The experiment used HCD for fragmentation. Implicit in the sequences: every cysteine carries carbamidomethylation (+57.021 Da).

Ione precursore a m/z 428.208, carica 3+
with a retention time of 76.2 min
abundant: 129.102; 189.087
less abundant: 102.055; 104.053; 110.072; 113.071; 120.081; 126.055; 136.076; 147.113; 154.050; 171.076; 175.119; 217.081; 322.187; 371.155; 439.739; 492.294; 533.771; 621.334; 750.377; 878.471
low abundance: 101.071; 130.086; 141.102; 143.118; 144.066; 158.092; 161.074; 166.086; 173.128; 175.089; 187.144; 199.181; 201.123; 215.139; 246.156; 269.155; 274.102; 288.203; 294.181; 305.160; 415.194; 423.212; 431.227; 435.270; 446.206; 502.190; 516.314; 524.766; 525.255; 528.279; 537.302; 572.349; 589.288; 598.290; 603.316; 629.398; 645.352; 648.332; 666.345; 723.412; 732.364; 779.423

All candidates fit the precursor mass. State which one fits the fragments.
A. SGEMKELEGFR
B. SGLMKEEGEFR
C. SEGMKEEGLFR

C: SEGMKEEGLFR. Matched b and y ions by option: 8 for A, 3 for B and 12 for C.

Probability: 99%
Peak annotations: 175.119 is y1 +R | 322.187 is y2 +F | 435.270 is y3 +L | 492.294 is y4 +G | 621.334 is y5 +E | 750.377 is y6 +E | 878.471 is y7 +K | 439.739 is y7²⁺ | 533.771 is y9²⁺ +GM | 598.290 is y10²⁺ +E | 217.081 is b2 +SE | 274.102 is b3 +G | 158.092 is y1-NH3 | 305.160 is y2-NH3 | 732.364 is y6-H2O | 431.227 is y7-NH3²⁺ | 524.766 is y9-H2O²⁺ | 525.255 is y9-NH3²⁺ | 589.288 is y10-H2O²⁺ | 189.087 is a2 | 446.206 is int(EGMK) | 102.055 is imm. E | 104.053 is imm. M | 120.081 is imm. F